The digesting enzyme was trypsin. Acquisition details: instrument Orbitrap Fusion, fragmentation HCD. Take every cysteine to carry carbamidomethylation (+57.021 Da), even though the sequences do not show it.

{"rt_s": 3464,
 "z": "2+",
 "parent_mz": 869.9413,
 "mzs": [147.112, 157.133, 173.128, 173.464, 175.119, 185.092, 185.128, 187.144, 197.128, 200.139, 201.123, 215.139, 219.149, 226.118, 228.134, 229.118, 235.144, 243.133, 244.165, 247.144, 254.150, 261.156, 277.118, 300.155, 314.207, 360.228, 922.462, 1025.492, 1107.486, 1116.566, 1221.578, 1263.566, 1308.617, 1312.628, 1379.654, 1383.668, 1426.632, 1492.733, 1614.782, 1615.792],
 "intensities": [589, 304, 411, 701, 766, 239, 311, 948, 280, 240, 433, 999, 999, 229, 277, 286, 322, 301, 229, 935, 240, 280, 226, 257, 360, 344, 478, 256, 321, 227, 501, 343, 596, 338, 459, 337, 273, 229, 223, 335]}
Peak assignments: 175.119 -> y1; 219.149 -> a2; 247.144 -> b2; 360.228 -> b3; 922.462 -> y7; 1221.578 -> y10; 1308.617 -> y11; 1379.654 -> y12; 1492.733 -> y13
Sequence: FVIASGNQYENILDR - fairly confident
Elemental formula: C77H119N21O25; Theoretical neutral mass: 1737.8686 Da; Precursor mass error: -0.3 ppm; Cleavages seen: 6 of 14; Precursor neutral mass: 1737.868 Da